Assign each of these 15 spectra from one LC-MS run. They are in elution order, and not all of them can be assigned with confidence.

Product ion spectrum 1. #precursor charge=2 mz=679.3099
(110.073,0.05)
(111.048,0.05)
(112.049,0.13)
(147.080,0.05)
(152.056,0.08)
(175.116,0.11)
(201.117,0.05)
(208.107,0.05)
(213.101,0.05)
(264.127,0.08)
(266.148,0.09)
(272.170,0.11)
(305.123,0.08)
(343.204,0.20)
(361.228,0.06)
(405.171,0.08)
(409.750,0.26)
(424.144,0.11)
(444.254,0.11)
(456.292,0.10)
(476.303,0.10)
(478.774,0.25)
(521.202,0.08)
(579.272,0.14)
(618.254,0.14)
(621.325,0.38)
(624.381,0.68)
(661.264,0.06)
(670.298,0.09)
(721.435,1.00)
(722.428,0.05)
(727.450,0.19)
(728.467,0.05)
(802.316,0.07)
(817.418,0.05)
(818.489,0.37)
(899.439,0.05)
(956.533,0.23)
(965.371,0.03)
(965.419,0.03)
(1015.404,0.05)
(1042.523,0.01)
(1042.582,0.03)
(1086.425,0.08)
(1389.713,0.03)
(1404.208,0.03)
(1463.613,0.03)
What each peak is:
y1 175.116
PPA internal 266.148
y2 272.170
y3 343.204
y7 2+ 361.228
y8 2+ 409.750
y9-H3PO4 2+ 444.254
y4 456.292
y6 624.381
p-H2O 2+ 670.298
y7 721.435
y8 818.489
b10 1015.404
Top hit: [Gln->pyro-Glu]-QSSSS[Phospho]PPPALAPR [0.90] / [Gln->pyro-Glu]-QSSS[Phospho]SPPPALAPR [0.05]
Positional isomers that this scan does not fully resolve.
Modifications: cyclisation to pyroglutamate on the N-terminus and phosphorylation on S5; Calculated monoisotopic mass: 1356.6075 Da; Explained intensity: 52%; Bonds covered: 7 of 12; Observed mass: 1356.605 Da

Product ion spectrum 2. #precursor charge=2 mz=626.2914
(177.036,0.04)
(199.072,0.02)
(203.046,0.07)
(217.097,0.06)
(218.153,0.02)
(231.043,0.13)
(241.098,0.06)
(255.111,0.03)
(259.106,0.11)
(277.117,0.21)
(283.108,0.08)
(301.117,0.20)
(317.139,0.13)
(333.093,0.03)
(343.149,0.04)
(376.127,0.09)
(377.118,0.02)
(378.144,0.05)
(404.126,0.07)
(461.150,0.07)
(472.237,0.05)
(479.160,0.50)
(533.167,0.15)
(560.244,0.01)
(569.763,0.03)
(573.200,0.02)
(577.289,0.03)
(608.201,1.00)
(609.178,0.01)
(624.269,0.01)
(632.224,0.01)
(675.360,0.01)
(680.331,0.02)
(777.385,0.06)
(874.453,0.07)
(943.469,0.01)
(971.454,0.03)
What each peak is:
y2 218.153
b3 378.144
y9-H3PO4 2+ 472.237
y6 680.331
y7 777.385
y8 874.453
y9-H3PO4 943.469
Top hit: IPS[Phospho]PPNSFNAK [0.90]
Modifications: phosphorylation on S3; Calculated monoisotopic mass: 1250.5697 Da; Explained intensity: 8%; Bonds covered: 4 of 10; Observed mass: 1250.568 Da

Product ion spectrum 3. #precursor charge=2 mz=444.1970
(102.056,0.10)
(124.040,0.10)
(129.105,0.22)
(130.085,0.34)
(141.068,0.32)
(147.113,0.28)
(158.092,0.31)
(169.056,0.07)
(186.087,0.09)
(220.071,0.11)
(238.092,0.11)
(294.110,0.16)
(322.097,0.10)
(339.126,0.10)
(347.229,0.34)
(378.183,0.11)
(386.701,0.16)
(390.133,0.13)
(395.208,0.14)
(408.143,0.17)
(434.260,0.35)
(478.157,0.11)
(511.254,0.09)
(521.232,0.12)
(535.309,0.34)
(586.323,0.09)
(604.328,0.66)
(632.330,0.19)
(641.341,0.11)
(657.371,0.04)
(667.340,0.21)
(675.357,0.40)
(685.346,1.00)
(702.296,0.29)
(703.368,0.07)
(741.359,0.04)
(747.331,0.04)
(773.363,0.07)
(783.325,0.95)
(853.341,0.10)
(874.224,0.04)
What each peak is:
y1-NH3 130.085
y1 147.113
a2 158.092
b2 186.087
y3 347.229
p-H3PO4 2+ 395.208
y4 434.260
y5 535.309
y6-H3PO4 604.328
Top hit: NAS[Phospho]TSSLK [0.98]
Modifications: phosphorylation on S3; Calculated monoisotopic mass: 886.3797 Da; Explained intensity: 32%; Bonds covered: 5 of 7; Observed mass: 886.379 Da

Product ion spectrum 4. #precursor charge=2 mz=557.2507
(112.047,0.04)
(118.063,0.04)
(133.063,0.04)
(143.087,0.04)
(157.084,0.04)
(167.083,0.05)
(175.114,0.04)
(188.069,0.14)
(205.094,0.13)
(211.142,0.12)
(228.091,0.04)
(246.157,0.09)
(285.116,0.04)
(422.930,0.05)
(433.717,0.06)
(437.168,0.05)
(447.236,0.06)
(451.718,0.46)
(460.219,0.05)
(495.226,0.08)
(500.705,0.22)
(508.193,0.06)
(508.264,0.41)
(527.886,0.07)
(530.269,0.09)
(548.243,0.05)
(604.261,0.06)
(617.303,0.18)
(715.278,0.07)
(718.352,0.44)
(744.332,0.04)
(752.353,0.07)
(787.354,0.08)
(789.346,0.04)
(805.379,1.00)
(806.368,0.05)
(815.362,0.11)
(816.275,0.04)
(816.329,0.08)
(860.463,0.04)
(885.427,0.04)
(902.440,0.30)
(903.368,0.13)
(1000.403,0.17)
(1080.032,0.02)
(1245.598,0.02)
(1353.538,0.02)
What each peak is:
b2 211.142
y2 246.157
y9-H3PO4 2+ 451.718
y9 2+ 500.705
p-H3PO4 2+ 508.264
y5-H3PO4 530.269
p-H2O 2+ 548.243
y6-H3PO4 617.303
y6 715.278
y7-H3PO4 718.352
y8-H3PO4 805.379
y7 816.329
y9-H3PO4 902.440
y8 903.368
y9 1000.403
Top hit: IPSTSSQS[Phospho]AR [0.45] / IPSTSS[Phospho]QSAR [0.45] / IPSTS[Phospho]SQSAR [0.05]
Positional isomers that this scan does not fully resolve.
Observed mass: 1112.487 Da

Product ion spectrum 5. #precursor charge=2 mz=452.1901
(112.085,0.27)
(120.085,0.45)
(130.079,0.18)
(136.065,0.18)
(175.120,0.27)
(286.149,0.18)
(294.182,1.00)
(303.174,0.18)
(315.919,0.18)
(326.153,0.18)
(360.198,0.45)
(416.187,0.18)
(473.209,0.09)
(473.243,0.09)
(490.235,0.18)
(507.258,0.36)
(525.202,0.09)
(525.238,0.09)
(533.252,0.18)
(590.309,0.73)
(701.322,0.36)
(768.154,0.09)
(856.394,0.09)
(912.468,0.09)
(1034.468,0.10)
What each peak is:
y1 175.120
y2-NH3 286.149
y2 303.174
y3 360.198
y4-NH3 490.235
y4 507.258
y5-H3PO4 590.309
Top hit: SQT[Phospho]FGQR [0.55] / S[Phospho]QTFGQR [0.40]
Positional isomers that this scan does not fully resolve.
Observed mass: 902.366 Da

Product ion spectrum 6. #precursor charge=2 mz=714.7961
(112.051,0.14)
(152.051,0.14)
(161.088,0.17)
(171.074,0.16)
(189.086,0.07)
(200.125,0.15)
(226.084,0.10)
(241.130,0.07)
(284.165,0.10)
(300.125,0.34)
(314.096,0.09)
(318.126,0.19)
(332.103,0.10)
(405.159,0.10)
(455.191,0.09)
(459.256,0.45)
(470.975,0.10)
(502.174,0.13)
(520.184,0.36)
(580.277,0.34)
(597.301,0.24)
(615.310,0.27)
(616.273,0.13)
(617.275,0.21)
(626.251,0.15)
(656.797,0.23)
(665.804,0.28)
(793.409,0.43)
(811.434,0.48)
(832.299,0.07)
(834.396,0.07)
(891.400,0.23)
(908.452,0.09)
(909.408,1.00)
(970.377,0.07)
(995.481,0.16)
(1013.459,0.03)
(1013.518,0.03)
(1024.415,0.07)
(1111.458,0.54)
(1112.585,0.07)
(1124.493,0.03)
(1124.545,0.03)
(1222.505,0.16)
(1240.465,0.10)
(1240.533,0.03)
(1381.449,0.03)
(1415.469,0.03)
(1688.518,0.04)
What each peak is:
b2-H2O 171.074
b2 189.086
b3 318.126
b4 405.159
y4 459.256
b5-H2O 502.174
b5 520.184
y6-H3PO4 615.310
y5 626.251
p-H3PO4 2+ 665.804
y8-H3PO4 811.434
y8-H2O 891.400
y8 909.408
y9 1024.415
y10 1111.458
y11-H2O 1222.505
Top hit: TSESDPVSS[Phospho]PNTK [0.95]
Modifications: phosphorylation on S9; Calculated monoisotopic mass: 1427.5817 Da; Explained intensity: 53%; Bonds covered: 6 of 12; Observed mass: 1427.578 Da

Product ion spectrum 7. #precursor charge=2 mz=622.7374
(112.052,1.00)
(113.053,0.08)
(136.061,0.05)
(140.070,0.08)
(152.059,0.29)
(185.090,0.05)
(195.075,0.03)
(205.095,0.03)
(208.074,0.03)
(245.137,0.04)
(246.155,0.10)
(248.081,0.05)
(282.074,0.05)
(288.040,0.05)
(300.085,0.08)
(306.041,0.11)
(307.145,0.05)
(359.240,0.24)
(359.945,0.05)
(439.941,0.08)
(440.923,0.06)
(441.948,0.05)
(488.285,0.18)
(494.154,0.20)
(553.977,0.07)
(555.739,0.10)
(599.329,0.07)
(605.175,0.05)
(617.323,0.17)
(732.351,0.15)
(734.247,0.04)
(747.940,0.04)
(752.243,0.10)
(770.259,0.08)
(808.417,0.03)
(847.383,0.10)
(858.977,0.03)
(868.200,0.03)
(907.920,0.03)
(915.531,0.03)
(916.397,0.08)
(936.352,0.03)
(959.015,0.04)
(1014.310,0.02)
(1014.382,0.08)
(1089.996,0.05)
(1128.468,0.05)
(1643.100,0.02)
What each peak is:
y2 246.155
y3 359.240
y4 488.285
y5 617.323
y6 732.351
y7 847.383
y8-H3PO4 916.397
y8 1014.382
Top hit: ETS[Phospho]DDEELAR [0.98]
Modifications: phosphorylation on S3; Calculated monoisotopic mass: 1243.4606 Da; Explained intensity: 25%; Bonds covered: 7 of 9; Observed mass: 1243.460 Da

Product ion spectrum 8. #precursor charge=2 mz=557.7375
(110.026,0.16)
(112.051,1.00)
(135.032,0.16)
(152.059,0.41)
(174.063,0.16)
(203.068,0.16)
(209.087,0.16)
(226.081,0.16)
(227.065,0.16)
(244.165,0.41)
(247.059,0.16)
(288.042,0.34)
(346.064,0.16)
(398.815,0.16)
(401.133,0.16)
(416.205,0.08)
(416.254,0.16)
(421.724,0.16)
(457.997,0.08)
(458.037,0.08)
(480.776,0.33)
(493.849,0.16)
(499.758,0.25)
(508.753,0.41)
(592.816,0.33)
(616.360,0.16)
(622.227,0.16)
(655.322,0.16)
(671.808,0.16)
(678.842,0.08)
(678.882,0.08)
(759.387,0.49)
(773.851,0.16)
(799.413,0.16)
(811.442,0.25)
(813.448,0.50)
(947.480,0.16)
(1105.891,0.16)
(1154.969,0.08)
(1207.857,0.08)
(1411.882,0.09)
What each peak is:
b2 203.068
y2 244.165
b4-H3PO4 401.133
y4 416.254
p-H3PO4 2+ 508.753
y6 616.360
Top hit: SDS[Phospho]ESITAPK [0.70] / S[Phospho]DSESITAPK [0.15]
Positional isomers that this scan does not fully resolve.
Protein: GDP-mannose 4,6 dehydratase 2 (MUR1, P93031); Protein positions: 10-19; Observed mass: 1113.460 Da

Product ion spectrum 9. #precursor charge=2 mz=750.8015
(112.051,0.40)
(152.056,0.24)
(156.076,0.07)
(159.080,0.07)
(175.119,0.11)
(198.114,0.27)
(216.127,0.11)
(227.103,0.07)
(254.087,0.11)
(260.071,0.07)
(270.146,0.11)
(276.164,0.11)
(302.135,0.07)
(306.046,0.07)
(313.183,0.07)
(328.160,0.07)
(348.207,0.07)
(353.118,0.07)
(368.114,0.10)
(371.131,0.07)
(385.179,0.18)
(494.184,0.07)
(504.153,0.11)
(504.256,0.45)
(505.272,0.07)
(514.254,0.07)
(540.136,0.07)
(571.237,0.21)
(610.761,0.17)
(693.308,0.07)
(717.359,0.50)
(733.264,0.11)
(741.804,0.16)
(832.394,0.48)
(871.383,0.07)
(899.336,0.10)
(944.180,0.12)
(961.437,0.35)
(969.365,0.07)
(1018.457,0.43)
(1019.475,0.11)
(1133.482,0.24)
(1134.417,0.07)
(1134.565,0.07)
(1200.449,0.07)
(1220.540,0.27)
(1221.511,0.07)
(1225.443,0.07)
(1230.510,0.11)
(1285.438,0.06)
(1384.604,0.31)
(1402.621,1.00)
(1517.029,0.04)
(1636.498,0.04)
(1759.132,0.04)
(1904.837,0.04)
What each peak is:
y1 175.119
b3-H3PO4 270.146
y2 276.164
NVN internal 328.160
y4 504.256
b6-H3PO4 571.237
y11 2+ 610.761
y6 717.359
p-H2O 2+ 741.804
y7 832.394
y8 961.437
y9 1018.457
y10 1133.482
b11 1225.443
Top hit: S[Phospho]LSDGEDNVNNTR [0.95]
Modifications: phosphorylation on S1; Calculated monoisotopic mass: 1499.5889 Da; Explained intensity: 39%; Bonds covered: 9 of 12; Observed mass: 1499.588 Da

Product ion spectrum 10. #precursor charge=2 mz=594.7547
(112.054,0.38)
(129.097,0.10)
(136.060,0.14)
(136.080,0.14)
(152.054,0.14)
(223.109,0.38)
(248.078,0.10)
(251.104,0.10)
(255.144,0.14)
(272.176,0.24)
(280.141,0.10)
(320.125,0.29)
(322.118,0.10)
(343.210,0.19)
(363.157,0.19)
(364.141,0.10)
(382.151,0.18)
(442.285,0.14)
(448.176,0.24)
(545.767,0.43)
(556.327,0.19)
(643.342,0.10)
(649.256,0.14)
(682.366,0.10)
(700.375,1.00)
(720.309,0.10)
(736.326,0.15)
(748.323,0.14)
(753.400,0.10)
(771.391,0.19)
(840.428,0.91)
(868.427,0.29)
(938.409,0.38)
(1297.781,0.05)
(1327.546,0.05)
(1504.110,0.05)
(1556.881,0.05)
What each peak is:
a2 223.109
b2 251.104
y2-NH3 255.144
y2 272.176
b3-H3PO4 320.125
y3 343.210
y4 442.285
b5-H3PO4 448.176
p-H3PO4 2+ 545.767
y5 556.327
y6 643.342
b7-H3PO4 649.256
y7-H2O 682.366
y7 700.375
b8-H3PO4 748.323
y8-H2O 753.400
y9-H3PO4 840.428
y9 938.409
Top hit: SYS[Phospho]AGSNVAPR [0.95]
Modifications: phosphorylation on S3; Calculated monoisotopic mass: 1187.4972 Da; Explained intensity: 67%; Bonds covered: 7 of 10; Observed mass: 1187.495 Da

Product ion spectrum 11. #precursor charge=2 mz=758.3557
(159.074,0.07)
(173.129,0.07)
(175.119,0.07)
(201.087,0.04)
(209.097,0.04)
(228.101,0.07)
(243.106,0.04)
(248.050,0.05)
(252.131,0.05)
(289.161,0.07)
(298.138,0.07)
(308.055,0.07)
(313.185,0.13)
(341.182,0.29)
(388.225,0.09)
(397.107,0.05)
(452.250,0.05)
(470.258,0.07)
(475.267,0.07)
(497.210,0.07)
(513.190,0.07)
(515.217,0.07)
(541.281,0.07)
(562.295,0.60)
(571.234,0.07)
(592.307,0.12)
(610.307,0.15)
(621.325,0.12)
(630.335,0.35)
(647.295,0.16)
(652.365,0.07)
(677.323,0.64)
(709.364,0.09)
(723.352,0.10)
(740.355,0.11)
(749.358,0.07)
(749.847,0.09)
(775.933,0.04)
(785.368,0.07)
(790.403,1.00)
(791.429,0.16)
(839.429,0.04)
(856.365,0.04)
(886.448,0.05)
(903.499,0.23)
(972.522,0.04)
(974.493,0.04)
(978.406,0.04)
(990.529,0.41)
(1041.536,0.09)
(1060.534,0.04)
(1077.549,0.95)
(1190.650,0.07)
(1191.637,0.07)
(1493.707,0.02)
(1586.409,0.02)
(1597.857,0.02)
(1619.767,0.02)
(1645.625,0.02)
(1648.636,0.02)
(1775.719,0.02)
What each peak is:
b2 159.074
y1 175.119
b3-H3PO4 228.101
y2 289.161
b4-H3PO4 341.182
y3 388.225
y8 2+ 452.250
y4 475.267
y5 562.295
y12-H3PO4 2+ 630.335
y6 677.323
p-H3PO4 2+ 709.364
p-H2O 2+ 749.358
p-NH3 2+ 749.847
y7 790.403
y8-NH3 886.448
y8 903.499
y9-H2O 972.522
y9 990.529
y10-NH3 1060.534
y10 1077.549
y11 1190.650
Top hit: ASS[Phospho]ISSLLDSSVNR [0.95]
Modifications: phosphorylation on S3; Calculated monoisotopic mass: 1514.6978 Da; Explained intensity: 67%; Bonds covered: 12 of 13; Observed mass: 1514.697 Da

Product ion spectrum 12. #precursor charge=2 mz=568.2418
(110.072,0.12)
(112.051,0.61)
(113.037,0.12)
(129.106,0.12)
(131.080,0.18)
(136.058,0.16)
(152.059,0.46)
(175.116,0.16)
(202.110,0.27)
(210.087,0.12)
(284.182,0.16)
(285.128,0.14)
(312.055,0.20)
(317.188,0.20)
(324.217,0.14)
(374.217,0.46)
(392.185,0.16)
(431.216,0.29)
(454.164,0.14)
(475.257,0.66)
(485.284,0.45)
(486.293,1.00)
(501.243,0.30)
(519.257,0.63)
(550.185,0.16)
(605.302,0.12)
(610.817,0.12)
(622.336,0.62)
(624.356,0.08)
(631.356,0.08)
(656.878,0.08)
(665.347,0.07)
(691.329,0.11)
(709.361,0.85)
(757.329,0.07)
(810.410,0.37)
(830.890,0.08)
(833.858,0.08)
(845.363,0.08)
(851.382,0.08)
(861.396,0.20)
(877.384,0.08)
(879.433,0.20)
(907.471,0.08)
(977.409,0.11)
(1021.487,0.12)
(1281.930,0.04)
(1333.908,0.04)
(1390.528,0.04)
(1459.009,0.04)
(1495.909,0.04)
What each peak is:
a2 131.080
y1 175.116
y3 317.188
y4 374.217
y5 475.257
p-H3PO4 2+ 519.257
y6-NH3 605.302
y6 622.336
y7 709.361
y8 810.410
y9-H3PO4 879.433
y9 977.409
Top hit: SAS[Phospho]TSFTGAAR [0.90] / S[Phospho]ASTSFTGAAR [0.10]
Positional isomers that this scan does not fully resolve.
Modifications: phosphorylation on S3; Calculated monoisotopic mass: 1134.4707 Da; Explained intensity: 40%; Bonds covered: 8 of 10; Observed mass: 1134.469 Da

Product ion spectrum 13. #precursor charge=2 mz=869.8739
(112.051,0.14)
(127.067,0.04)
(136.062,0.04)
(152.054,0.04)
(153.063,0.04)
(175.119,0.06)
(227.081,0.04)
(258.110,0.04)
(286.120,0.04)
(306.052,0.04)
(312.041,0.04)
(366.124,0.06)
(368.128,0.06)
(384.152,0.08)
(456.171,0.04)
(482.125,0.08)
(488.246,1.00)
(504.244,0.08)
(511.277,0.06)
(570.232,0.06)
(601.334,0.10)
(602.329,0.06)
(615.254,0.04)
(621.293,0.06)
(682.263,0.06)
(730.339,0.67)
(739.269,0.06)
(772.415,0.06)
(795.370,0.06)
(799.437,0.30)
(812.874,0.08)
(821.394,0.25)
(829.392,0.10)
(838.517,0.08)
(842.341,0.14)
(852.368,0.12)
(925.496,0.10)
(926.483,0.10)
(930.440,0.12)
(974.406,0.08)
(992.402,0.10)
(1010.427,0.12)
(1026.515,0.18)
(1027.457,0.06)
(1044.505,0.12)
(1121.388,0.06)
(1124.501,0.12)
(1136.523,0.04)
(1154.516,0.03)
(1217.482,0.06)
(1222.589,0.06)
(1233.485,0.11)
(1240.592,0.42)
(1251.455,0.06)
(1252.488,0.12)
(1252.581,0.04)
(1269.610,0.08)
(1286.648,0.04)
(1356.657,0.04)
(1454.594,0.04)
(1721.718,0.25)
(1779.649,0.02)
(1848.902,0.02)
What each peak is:
y1 175.119
b3 286.120
y4 488.246
y5 601.334
b6 615.254
y7 799.437
b9-H3PO4 842.341
y9-H3PO4 925.496
y10-H3PO4 1026.515
b11-NH3 1121.388
y10 1124.501
b12-H2O 1233.485
y11 1252.581
Top hit: NGNSNQTGS[Phospho]PTLPSER [0.85]
Modifications: phosphorylation on S9; Calculated monoisotopic mass: 1737.7319 Da; Explained intensity: 33%; Bonds covered: 7 of 15; Protein: Double-stranded RNA-binding protein 4 (DBR4, Q8H1D4); Protein positions: 150-165; Observed mass: 1737.733 Da

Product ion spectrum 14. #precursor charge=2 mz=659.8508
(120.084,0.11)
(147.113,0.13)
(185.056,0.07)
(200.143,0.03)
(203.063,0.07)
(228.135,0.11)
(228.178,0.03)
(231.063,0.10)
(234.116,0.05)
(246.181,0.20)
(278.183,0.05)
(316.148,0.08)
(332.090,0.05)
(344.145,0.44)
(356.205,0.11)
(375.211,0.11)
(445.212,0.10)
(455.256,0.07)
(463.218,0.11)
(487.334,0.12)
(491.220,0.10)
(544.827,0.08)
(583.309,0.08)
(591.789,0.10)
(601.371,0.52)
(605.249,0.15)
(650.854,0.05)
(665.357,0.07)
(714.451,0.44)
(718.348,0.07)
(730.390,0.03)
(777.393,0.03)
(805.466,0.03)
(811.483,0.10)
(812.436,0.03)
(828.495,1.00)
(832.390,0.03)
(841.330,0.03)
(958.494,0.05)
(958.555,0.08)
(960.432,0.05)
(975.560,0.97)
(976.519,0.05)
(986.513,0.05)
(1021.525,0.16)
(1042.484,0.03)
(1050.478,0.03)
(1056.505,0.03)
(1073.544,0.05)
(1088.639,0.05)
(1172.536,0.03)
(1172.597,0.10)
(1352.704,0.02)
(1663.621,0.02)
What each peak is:
y1 147.113
a2 203.063
NI internal 228.135
b2 231.063
y2 246.181
a3 316.148
b3 344.145
a4 463.218
b4 491.220
y10 2+ 544.827
y6 601.371
b5 605.249
p-H2O 2+ 650.854
y7 714.451
b6 718.348
y8-NH3 811.483
y8 828.495
b7 832.390
b9 960.432
y9 975.560
b10-NH3 1056.505
b10 1073.544
y10 1088.639
b11 1172.597
Top hit: DDLFNINAGIVK [0.99]
Modifications: none; Calculated monoisotopic mass: 1317.6929 Da; Explained intensity: 73%; Bonds covered: 9 of 11; Observed mass: 1317.687 Da

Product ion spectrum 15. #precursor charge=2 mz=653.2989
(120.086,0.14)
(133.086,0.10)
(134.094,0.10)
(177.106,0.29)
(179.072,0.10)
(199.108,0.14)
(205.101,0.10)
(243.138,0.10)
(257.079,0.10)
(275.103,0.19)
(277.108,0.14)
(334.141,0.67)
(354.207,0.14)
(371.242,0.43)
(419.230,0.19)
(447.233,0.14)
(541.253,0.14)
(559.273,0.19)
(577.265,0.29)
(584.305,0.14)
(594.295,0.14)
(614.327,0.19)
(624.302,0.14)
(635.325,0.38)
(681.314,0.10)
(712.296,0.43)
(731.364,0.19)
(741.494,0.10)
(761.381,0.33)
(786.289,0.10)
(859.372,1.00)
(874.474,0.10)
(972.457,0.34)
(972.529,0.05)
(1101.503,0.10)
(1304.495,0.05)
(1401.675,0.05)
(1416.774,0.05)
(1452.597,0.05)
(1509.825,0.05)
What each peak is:
b2 205.101
b3 334.141
y3 371.242
a4 419.230
b4 447.233
b5 594.295
y6-H3PO4 614.327
y6 712.296
y7 859.372
y8-H3PO4 874.474
y8 972.457
y9 1101.503
Top hit: GFELFSSS[Phospho]PVR [0.80] / GFELFS[Phospho]SSPVR [0.10] / GFELFSS[Phospho]SPVR [0.10]
Positional isomers that this scan does not fully resolve.
Observed mass: 1304.583 Da

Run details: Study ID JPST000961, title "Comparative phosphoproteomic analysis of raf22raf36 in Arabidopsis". Sample organism: Arabidopsis thaliana. The study examines how the Raf-like kinases Raf36 and Raf22, which act downstream of SnRK2 kinases, shape abscisic acid (ABA) signalling in Arabidopsis. Phosphoproteomes of wild-type and raf22raf36-1 double mutant plants were compared to find proteins phosphorylated downstream of these kinases. Phosphopeptide-enriched protein digests from Arabidopsis plants analysed by LC-MS/MS on a TripleTOF 5600. Digest: trypsin. Run on TripleTOF 5600.